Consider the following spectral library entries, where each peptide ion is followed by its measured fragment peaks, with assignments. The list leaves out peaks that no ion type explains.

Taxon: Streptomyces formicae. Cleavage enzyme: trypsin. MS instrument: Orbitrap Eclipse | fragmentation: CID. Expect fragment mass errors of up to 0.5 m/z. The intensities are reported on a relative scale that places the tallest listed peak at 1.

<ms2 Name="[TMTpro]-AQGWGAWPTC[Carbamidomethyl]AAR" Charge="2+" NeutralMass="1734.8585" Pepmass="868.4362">
<mz>376.2 504.3 561.4 658.3 659.2 675.4 719.5 747.4 804.4 847.5 861.4 875.5 932.4 989.5 1033.6 1061.5 1062.5 1175.5 1232.6 1233.6 1343.6 1360.6 1361.6 1419.6 1490.7 1561.7 1562.7</mz>
<height>0.32 0.26 0.17 0.13 0.05 0.98 0.14 0.33 0.34 0.20 0.21 0.32 0.12 0.64 0.25 1.00 0.09 0.32 0.77 0.16 0.16 0.62 0.12 0.06 0.06 0.15 0.14</height>
<assignment>"b1" "b2" "b3" "y6-NH3" "y6-NH3 isotope" "y6" "a4" "b4" "b5" "a6" "y7" "b6" "y8" "y9" "a7" "b7" "b7 isotope" "y10" "y11" "y11 isotope" "y12-NH3" "y12" "y12 isotope" "b10" "b11" "b12" "b12 isotope"</assignment>
</ms2>
ID confidence: 99%

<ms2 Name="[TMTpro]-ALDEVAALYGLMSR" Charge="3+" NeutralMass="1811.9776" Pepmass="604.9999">
<mz>262.1 393.2 487.8 491.3 506.3 507.2 544.3 563.3 625.8 711.0 726.4 733.4 776.3 820.4 839.5 840.4 910.5 974.6</mz>
<height>0.23 0.33 1.00 0.39 0.27 0.09 0.92 0.75 0.22 0.38 0.52 0.10 0.16 0.25 0.11 0.07 0.07 0.11</height>
<assignment>"y2" "y3" "b7++" "y9++" "y4" "y4 isotope" "b8++" "y5" "b9++" "b11++" "y6" "b4" "b12++" "b13++" "y7" "y7 isotope" "y8" "b7"</assignment>
</ms2>
ID confidence: 99%

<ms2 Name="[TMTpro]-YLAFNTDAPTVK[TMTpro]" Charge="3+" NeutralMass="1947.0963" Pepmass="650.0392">
<mz>374.7 410.3 451.3 468.3 507.8 550.3 551.3 556.3 565.4 581.4 591.8 600.8 730.5 731.3 740.9 748.5 749.6 799.6 819.6 913.5 1129.6 1130.6 1200.6 1201.6</mz>
<height>0.76 0.09 1.00 0.03 0.12 0.16 0.04 0.05 0.24 0.04 0.12 0.58 0.09 0.05 0.55 0.53 0.59 0.03 0.04 0.06 0.09 0.02 0.58 0.21</height>
<assignment>"y4++" "y5++" "y1" "b1" "b6++" "y2" "y2 isotope" "b7-H2O++" "b7++" "b2" "b8-H2O++" "b8++" "y4-H2O" "y4-H2O isotope" "y11++" "y4" "b11++" "b4" "y5" "b5" "b7" "b7 isotope" "b8" "b8 isotope"</assignment>
</ms2>
ID confidence: 99%

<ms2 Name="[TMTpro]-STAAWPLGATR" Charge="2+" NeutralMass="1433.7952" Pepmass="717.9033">
<mz>392.2 564.2 597.3 614.4 635.3 709.0 793.4 800.5 821.5 854.4 871.5 942.5 1031.6 1043.5 1159.8 1260.7</mz>
<height>0.16 0.21 0.15 0.53 0.39 1.00 0.13 0.12 0.76 0.16 0.32 0.26 0.12 0.44 0.11 0.11</height>
<assignment>"b1" "b3" "y6-NH3" "y6" "b4" "precursor-H2O++" "a5" "y7" "b5" "y8-NH3" "y8" "y9" "b7" "y10" "b9" "b10"</assignment>
</ms2>
ID confidence: 99%

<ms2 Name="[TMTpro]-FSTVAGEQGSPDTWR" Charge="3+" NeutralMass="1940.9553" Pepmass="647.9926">
<mz>361.2 462.2 473.7 498.8 538.4 557.8 562.7 566.8 591.3 602.3 625.9 634.9 674.4 675.4 739.5 740.4 761.4 762.3 791.4 810.5 811.5 818.4 819.4 867.5 875.4 928.5 946.5 947.4 996.5</mz>
<height>0.22 0.10 0.17 0.83 0.09 0.07 0.17 0.22 0.72 0.20 0.13 0.97 1.00 0.26 0.63 0.12 0.39 0.10 0.15 0.62 0.17 0.87 0.25 0.20 0.15 0.13 0.19 0.07 0.24</height>
<assignment>"y2" "y3" "y8++" "b7++" "y9++" "y10-H2O++" "b8++" "y10++" "b9++" "y11++" "b10-H2O++" "b10++" "y5" "y5 isotope" "b4" "b4 isotope" "y6" "y6 isotope" "b13++" "b5" "b5 isotope" "y7" "y7 isotope" "b6" "b14-H2O++" "y8-H2O" "y8" "y8 isotope" "b7"</assignment>
</ms2>
ID confidence: 99%